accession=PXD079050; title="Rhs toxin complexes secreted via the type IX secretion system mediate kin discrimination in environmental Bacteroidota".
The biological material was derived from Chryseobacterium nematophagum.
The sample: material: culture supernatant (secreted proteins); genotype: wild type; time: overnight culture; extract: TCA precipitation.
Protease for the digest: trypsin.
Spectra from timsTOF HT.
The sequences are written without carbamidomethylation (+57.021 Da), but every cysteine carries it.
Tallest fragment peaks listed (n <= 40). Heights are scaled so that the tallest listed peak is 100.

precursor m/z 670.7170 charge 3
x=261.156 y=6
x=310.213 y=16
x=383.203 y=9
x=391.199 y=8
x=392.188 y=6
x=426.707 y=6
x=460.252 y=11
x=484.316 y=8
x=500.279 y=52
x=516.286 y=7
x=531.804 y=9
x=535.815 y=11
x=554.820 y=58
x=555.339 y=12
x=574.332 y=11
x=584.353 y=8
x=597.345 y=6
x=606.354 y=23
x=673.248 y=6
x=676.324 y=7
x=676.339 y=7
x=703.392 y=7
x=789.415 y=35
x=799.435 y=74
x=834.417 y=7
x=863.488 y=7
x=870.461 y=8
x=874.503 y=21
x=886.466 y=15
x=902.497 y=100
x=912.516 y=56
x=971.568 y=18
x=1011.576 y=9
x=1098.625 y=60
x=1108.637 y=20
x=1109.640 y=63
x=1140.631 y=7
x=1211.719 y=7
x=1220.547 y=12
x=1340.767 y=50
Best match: ISSMKELLPVLEPIAQGGK, secure, 99%
PTMs: none; Chemical formula: C90H156N22O27S; Calculated mass: 2009.1231 Da; Error: +3.0 ppm; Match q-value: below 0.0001; Protein match: Chaperonin GroEL (groL, A0A3M7TK91); Species: Chryseobacterium nematophagum; Residues whose order the peaks leave open: I1-E6, P13-I14, A15-Q16, G17-K19
Peak labels:
x=261.156 y=6 y3
x=310.213 y=16 LPV internal
x=383.203 y=9 n/a
x=391.199 y=8 n/a
x=392.188 y=6 n/a
x=426.707 y=6 n/a
x=460.252 y=11 y5
x=484.316 y=8 KELL internal
x=500.279 y=52 b9 2+
x=516.286 y=7 n/a
x=531.804 y=9 n/a
x=535.815 y=11 n/a
x=554.820 y=58 y11 2+
x=555.339 y=12 n/a
x=574.332 y=11 n/a
x=584.353 y=8 n/a
x=597.345 y=6 b11-H2O 2+
x=606.354 y=23 b11 2+
x=673.248 y=6 n/a
x=676.324 y=7 n/a
x=676.339 y=7 b6
x=703.392 y=7 n/a
x=789.415 y=35 b7
x=799.435 y=74 y8
x=834.417 y=7 n/a
x=863.488 y=7 n/a
x=870.461 y=8 n/a
x=874.503 y=21 a8
x=886.466 y=15 n/a
x=902.497 y=100 b8
x=912.516 y=56 y9
x=971.568 y=18 n/a
x=1011.576 y=9 y10
x=1098.625 y=60 b10
x=1108.637 y=20 y11
x=1109.640 y=63 n/a
x=1140.631 y=7 n/a
x=1211.719 y=7 b11
x=1220.547 y=12 n/a
x=1340.767 y=50 b12